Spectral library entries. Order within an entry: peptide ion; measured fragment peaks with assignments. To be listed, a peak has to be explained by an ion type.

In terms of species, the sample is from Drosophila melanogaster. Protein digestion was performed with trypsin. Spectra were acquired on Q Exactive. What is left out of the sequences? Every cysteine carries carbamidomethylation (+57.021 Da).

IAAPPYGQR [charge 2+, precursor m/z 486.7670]
70.066:44% P immonium
84.045:17% Q-NH3 immonium
86.097:100% L/I immonium
101.071:8% Q immonium
136.075:60% Y immonium
157.134:19% a2
175.119:28% y1
185.128:22% b2
256.165:4% b3
310.661:7% y5++
359.188:48% y6++
620.314:30% y5
717.364:16% y6
Match probability: 0.98

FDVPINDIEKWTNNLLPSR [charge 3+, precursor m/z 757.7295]
159.091:9% W immonium
175.119:9% y1
183.149:40% int(PI-CO)
197.128:3% int(VP)
211.143:16% int(PI)
229.117:3% int(DI)
230.076:4% int(ND)
235.107:29% a2
240.133:5% int(EK-H2O)
258.144:3% int(EK)
263.102:89% b2
325.186:11% int(PIN)
342.175:9% y3-NH3
343.159:12% int(IND)
359.202:78% y3
362.169:9% b3
440.212:33% int(PIND)
472.204:5% int(NDIE)
472.286:36% y4
553.298:10% int(PINDI)
585.370:16% y5
614.841:7% y10++
637.341:15% y16+++
670.364:4% y11-H2O++
679.362:6% y11++
682.337:11% int(PINDIE)
699.415:14% y6
735.906:9% y12++
793.417:11% y13++
813.455:23% y7
841.433:3% y14-H2O++
841.928:7% y14-NH3++
850.439:44% y14++
898.474:3% y15-NH3++
906.981:19% y15++
914.503:39% y8
946.505:5% y16-H2O++
946.996:12% y16-NH3++
955.507:100% y16++
996.516:7% b17-H2O++
1005.041:10% y17++
1062.557:5% y18++
1083.557:3% y9-NH3
1100.582:49% y9
1228.677:23% y10
1340.703:3% y11-NH3
1357.717:26% y11
1470.801:8% y12
1585.838:4% y13
1699.874:5% y14
Match probability: 0.99

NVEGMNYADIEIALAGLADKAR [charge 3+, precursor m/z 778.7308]
175.119:22% y1
186.123:100% a2
200.139:23% int(KA)
214.118:33% b2
343.162:12% b3
374.248:14% y3
464.175:6% int(NYAD)
560.317:11% y5
670.893:7% y13++
728.414:11% y14++
730.422:50% y7
763.927:13% y15++
801.457:49% y8
902.485:22% y17++
914.540:38% y9
985.577:56% y10
996.511:25% y19++
1052.040:12% y20-H2O++
1061.039:22% y20++
1098.660:33% y11
1227.705:53% y12
1340.785:20% y13
1455.813:28% y14
1526.850:27% y15
1689.909:6% y16
Match probability: 0.99

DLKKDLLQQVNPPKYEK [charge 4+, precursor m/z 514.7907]
147.112:20% y1
201.123:82% a2
214.118:7% int(VN)
229.118:18% b2
323.208:13% int(PPK)
357.212:12% b3
381.212:20% y6++
438.232:7% y7++
439.220:14% y3
485.306:15% b4
486.033:5% y16++++
533.298:6% b9-NH3++
541.815:5% b9++
543.289:20% y9-NH3++
567.313:13% y4
600.334:6% b5
606.821:15% y10-H2O++
607.315:25% y10-NH3++
615.310:13% int(PPKYE)
664.368:36% y5
713.419:13% b6
761.416:100% y6
858.435:11% y7-NH3
875.462:24% y7
974.526:7% y8
Match probability: 0.99

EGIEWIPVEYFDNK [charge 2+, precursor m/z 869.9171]
120.081:6% F immonium
129.102:6% y1-H2O
136.075:4% Y immonium
147.112:3% y1
159.091:12% W immonium
169.060:2% b2-H2O
169.133:3% int(PV-CO)
187.071:9% b2
197.128:4% int(PV)
201.123:3% int(VE-CO)
215.138:2% int(IE-CO)
229.117:3% int(VE)
243.132:5% int(IE)
261.155:5% y2
282.144:7% b3-H2O
288.133:2% int(EW-CO)
298.118:6% int(EW-H2O)
300.153:11% b3
316.128:10% int(EW)
326.170:10% int(PVE)
376.181:5% y3
411.188:11% b4-H2O
429.199:12% b4
486.230:3% int(GIEW)
489.231:6% int(PVEY)
523.251:11% y4
587.280:8% a5
597.265:9% b5-H2O
615.275:13% b5
686.311:12% y5
700.367:4% a6
728.359:6% b6
751.328:11% int(PVEYFD)
815.357:8% y6
914.421:3% y7
993.471:3% y8-H2O
994.447:8% y8-NH3
1011.475:100% y8
1124.559:21% y9
1310.640:9% y10
Match probability: 0.99